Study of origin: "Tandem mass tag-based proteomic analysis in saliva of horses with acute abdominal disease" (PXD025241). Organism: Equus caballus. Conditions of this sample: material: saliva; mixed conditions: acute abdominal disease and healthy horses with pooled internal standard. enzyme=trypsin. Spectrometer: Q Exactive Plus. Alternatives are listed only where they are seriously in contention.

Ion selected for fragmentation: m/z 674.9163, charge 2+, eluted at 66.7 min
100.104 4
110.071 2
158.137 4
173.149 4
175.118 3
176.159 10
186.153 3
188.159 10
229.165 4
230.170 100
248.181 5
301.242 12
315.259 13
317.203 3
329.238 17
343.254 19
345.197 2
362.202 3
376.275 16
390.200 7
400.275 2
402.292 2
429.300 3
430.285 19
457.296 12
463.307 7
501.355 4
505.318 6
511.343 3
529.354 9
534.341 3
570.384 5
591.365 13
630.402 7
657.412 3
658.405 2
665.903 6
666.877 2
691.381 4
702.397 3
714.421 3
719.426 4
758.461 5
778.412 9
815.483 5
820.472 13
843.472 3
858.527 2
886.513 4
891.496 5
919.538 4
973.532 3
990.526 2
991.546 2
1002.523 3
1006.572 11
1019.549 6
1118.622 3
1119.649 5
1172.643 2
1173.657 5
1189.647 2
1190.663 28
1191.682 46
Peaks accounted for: cleaved tag (230.170), a1+ (315.259), b1+ (343.254), y1+ (376.275), a2+ (402.292), b2+ (430.285), y2+ (463.307), a3+ (501.355), b3-H2O+ (511.343), b3+ (529.354), y3+ (534.341), y4+ (591.365), b4+ (630.402), parent-H2O++ (665.903), y5-NH3+ (702.397), y5+ (719.426), b5+ (758.461), b6+ (815.483), y6+ (820.472), a7+ (858.527), b7+ (886.513), y7+ (919.538), y8+ (1006.572)
Match: (tmt)-LSVTQGASK(tmt)
ID confidence: confident
Mods: a TMT 6/10/11-plex tag on the N-terminus and a TMT 6/10/11-plex tag on K9 | Chemical formula: C53[13C]8H107N13[15N]2O18 | Precursor error: +3.9 ppm | Matched intensity: 51% | Bonds covered: 8 of 8 | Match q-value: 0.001 | Organism: Equus caballus | Precursor neutral mass: 1347.818 Da | Residues whose order the peaks leave open: none